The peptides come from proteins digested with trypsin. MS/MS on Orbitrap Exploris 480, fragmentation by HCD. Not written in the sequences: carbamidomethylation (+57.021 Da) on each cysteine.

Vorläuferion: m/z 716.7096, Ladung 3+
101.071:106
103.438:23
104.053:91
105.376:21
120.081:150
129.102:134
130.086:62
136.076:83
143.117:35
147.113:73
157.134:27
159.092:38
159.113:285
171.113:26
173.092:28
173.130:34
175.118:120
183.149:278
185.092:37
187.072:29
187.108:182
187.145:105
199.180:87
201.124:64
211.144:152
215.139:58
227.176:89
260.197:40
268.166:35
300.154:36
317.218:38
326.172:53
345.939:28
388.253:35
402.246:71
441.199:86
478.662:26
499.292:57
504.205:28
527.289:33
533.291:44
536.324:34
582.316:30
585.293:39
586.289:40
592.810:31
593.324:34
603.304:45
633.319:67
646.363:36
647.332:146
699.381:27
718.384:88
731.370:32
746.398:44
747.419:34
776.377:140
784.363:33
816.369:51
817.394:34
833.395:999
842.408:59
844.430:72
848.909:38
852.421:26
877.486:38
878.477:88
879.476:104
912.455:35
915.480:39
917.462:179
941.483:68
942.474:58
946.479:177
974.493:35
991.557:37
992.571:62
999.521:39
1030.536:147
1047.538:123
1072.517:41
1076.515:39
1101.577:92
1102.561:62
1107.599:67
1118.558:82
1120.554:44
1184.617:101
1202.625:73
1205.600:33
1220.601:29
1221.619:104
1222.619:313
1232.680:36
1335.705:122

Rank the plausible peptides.
SVSDTIKDAIATIGENMNLR
Confidence in the match: strong
Alternative assignments: none

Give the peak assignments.
175.118 y(1); 402.246 y(3); 533.291 y(4); 647.332 y(5); 776.377 y(6); 833.395 y(7); 946.479 y(8); 1047.538 y(9); 1118.558 y(10); 187.108 b(2); 603.304 b(6); 917.462 b(9); 1030.536 b(10); 1101.577 b(11); 1202.625 b(12); 816.369 y(7)-NH3; 585.293 b(6)-H2O; 1184.617 b(12)-H2O; 592.810 b(12)-H2O(2+); 159.113 a(2); 143.117 internal IG-CO; 171.113 internal IG; 173.092 internal AT; 187.072 internal DA; 187.145 internal TI-CO; 215.139 internal TI; 300.154 internal DAI; 104.053 imm(M)

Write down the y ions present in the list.
y1, y3, y4, y5, y6, y7, y8, y9 and y10.